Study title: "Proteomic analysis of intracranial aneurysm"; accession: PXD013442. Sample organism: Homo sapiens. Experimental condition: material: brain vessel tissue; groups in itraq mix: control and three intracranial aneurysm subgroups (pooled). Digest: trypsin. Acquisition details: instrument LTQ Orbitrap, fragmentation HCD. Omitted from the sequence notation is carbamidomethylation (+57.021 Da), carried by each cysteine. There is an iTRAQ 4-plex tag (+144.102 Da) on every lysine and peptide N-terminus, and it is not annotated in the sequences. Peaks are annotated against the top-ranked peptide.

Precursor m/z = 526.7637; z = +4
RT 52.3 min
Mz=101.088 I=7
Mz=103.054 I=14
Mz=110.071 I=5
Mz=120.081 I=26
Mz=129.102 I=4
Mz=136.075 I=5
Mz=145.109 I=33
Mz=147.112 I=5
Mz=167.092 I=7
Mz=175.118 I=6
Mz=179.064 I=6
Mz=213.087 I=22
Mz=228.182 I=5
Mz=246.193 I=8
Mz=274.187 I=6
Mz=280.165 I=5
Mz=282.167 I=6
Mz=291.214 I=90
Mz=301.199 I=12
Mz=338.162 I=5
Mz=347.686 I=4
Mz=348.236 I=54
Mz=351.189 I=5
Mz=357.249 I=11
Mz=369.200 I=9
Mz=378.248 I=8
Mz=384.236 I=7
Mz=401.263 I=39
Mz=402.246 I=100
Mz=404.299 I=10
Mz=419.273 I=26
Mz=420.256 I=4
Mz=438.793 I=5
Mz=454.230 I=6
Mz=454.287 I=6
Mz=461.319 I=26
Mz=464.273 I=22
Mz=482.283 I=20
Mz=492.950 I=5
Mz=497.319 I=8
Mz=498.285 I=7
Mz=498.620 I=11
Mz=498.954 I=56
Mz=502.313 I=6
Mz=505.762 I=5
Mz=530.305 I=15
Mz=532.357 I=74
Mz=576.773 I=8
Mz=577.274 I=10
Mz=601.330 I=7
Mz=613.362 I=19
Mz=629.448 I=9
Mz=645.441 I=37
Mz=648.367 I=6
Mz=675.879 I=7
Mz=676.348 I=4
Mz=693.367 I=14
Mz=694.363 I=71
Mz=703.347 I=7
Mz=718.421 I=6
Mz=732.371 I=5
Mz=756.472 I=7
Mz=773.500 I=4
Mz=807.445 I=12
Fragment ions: 291.214 -> y1 +K | 348.236 -> y2 +G | 461.319 -> y3 +L | 532.357 -> y4 +A | 338.162 -> b5++ | 576.773 -> b9++ | 274.187 -> y1-NH3 | 120.081 -> Imm-F | 136.075 -> Imm-Y | 145.109 -> intact tag | 577.274 -> b9++ M+1
Assignment: DSGRDYVSQFEGSALGK
Posterior probability: 0.90
Mass error: -10.4 ppm; Matched intensity: 32%; Bond coverage: 6 of 16; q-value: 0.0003; Source protein: Apolipoprotein A-I (APOA1, P02647); Protein positions: 48-64; Measured neutral mass: 2103.026 Da